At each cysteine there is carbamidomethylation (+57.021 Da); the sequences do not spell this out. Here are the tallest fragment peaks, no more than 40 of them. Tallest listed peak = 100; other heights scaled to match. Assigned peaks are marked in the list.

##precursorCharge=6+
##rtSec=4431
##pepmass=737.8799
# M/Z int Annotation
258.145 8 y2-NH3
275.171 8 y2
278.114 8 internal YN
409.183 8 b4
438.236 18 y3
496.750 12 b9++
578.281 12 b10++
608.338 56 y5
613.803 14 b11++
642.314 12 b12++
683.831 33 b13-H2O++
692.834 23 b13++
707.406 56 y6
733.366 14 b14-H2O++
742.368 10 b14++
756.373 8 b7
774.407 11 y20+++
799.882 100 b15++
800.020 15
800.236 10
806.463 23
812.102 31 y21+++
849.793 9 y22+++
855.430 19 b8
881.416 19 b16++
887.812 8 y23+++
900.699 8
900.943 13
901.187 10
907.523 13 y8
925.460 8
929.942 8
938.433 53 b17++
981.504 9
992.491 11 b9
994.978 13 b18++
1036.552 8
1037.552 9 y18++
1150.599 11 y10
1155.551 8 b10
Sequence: AEAHFSLVHYAGTVDYNIIGW(kyn)LDKNKDPLNETVVGLYQK
Posterior probability: 0.80
Not ruled out: something else (0.20)
Measured neutral mass: 4421.236 Da

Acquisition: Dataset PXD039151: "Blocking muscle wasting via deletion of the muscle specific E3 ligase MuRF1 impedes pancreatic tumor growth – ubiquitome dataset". Species of origin: Mus musculus. Conditions of this sample: material: tibialis anterior muscle (pooled); extract: diGly (K-ε-GG) ubiquitin remnant peptide enrichment. The protein sample was treated with trypsin for digestion. Fragmentation was carried out by HCD, with Orbitrap Fusion Lumos as the instrument.